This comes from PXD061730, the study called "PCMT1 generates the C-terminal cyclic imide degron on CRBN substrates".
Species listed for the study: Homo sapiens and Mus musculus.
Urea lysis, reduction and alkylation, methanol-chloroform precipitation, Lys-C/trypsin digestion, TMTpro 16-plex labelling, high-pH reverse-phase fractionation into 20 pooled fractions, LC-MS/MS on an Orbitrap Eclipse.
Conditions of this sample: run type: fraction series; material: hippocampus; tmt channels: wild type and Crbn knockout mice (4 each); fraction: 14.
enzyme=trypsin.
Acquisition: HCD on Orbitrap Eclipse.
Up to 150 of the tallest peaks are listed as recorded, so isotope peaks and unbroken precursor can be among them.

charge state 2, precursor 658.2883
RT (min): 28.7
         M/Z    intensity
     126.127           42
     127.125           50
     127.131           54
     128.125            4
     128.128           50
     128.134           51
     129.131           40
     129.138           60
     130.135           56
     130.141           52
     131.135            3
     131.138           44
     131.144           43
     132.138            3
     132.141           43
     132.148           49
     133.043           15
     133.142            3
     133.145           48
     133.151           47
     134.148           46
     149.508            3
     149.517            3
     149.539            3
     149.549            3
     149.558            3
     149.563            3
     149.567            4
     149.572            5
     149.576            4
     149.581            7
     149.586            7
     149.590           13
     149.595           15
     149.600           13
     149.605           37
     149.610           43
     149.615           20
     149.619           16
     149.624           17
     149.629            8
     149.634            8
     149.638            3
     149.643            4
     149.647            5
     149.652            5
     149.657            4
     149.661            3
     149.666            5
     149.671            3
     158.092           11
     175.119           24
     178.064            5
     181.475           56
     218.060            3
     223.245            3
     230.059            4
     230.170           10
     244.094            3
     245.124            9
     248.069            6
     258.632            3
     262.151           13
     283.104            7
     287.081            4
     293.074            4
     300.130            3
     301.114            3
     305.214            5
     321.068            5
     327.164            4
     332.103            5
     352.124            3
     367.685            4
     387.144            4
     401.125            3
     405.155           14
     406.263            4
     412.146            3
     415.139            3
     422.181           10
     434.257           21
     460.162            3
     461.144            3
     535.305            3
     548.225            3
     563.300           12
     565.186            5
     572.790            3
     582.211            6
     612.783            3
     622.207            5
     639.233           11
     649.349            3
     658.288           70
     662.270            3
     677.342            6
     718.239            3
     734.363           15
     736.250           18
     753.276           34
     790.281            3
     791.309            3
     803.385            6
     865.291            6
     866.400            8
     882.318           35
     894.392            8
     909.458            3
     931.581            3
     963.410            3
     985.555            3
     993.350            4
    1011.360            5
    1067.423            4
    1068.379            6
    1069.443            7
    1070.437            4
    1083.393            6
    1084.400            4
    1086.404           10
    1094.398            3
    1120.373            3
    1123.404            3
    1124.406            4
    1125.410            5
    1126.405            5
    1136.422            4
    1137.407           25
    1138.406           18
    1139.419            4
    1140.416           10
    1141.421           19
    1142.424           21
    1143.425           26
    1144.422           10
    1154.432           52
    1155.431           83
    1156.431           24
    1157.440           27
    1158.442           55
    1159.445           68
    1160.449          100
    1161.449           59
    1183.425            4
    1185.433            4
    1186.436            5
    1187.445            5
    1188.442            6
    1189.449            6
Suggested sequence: (tmtpro)-EENGC(cam)C(cam)SR, 99%
Mods: a TMTpro tag on the N-terminus, carbamidomethylation on C5 and carbamidomethylation on C6
Theoretical neutral mass: 1314.5617 Da
Share of listed intensity explained: 51%
Cleavages seen: 7 of 7
Neutral mass: 1314.562 Da
Fragment ions:
126.127,tag reporter
127.125,tag reporter
127.131,tag reporter
128.125,tag reporter
128.128,tag reporter
128.134,tag reporter
129.131,tag reporter
129.138,tag reporter
130.135,tag reporter
130.141,tag reporter
131.135,tag reporter
131.138,tag reporter
131.144,tag reporter
132.138,tag reporter
132.141,tag reporter
132.148,tag reporter
133.043,imm. C(cam)
133.142,tag reporter
133.145,tag reporter
133.151,tag reporter
134.148,tag reporter
158.092,y1-NH3
175.119,y1
245.124,y2-NH3
262.151,y2
283.104,internal ENG-H2O
301.114,internal ENG
305.214,whole tag
332.103,internal NGC(cam)
405.155,y3-NH3
406.263,a1
422.181,y3
434.257,b1
461.144,internal ENGC(cam)
535.305,a2
563.300,b2
565.186,y4-NH3
582.211,y4
622.207,y5-NH3
639.233,y5
649.349,a3
658.288,precursor(2+)
677.342,b3
734.363,b4
736.250,y6-NH3
753.276,y6
865.291,y7-NH3
866.400,a5
882.318,y7
894.392,b5